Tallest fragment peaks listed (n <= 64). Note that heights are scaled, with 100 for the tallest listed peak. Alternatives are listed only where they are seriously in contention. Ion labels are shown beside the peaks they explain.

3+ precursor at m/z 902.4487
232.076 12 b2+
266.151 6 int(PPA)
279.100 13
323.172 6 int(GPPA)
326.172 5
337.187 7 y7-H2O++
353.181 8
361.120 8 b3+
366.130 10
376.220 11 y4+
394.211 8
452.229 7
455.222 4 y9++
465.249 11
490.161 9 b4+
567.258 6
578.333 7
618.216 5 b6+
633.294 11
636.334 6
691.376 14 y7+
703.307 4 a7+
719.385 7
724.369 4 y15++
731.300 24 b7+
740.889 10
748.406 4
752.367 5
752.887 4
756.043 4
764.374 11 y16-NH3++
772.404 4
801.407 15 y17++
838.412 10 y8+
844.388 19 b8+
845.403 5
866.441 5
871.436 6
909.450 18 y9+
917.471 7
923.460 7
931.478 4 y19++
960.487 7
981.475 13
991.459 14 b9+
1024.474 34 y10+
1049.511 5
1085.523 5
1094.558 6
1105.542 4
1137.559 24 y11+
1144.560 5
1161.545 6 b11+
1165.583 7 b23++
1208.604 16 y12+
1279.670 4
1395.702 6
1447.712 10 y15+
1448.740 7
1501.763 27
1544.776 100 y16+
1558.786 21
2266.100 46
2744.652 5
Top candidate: AC[Carbamidomethyl]EEAGLLFLGPPAAAIDAM[Oxidation]GSK[Carbamyl]SAAK, probable, 85%
Elemental formula: C116H189N31O39S2; Precursor error: +1.6 ppm; Intensity explained: 55%; Backbone bonds with an ion: 17 of 26; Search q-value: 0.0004; Neutral mass: 2704.324 Da; Order not fixed by the main ion series: A1-C2, A5-G6, P13-A15, G21-K23, S24-K27

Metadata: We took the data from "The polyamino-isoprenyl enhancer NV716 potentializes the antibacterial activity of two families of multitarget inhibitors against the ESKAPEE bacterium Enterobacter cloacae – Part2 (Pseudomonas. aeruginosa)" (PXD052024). Organism of origin: Pseudomonas aeruginosa BWHPSA046. The sample: strain: PAO1; material: total cell lysate; extract: streptavidin enrichment of desthiobiotin-clicked proteins. The enzyme used for digestion was trypsin. Source instrument: Q Exactive Plus. Peaks come from MaxQuant's processed lists, in which most multiply charged fragments are given as 1+.